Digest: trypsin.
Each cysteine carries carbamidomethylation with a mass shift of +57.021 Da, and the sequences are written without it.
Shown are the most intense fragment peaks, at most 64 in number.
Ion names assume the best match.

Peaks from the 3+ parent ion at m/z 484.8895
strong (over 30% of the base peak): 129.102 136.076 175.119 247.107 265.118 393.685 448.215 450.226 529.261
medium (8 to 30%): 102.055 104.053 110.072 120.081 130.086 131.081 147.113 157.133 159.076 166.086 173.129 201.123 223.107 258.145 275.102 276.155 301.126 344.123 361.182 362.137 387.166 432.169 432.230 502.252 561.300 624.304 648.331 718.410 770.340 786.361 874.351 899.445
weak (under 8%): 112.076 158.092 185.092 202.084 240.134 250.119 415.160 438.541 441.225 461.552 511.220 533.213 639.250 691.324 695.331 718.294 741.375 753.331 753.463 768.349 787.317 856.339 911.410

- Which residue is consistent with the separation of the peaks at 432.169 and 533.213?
  gap=101.044; residue=threonine (T); residue mass=101.048

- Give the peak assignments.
  y4 448.215
immonium Y 136.076
y1 175.119
y3 361.182
immonium H 110.072
y5 561.300
y6 648.331
immonium M 104.053
immonium E 102.055
b8-H2O 874.351
b3 432.169
int LSG 258.145
b7-H2O 787.317
b6 718.294
y1-NH3 158.092
int LSG-H2O 240.134
b4 533.213

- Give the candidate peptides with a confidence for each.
  MYHTQGSSLSGER
Conf.: near certain, 99%
Could also be: none found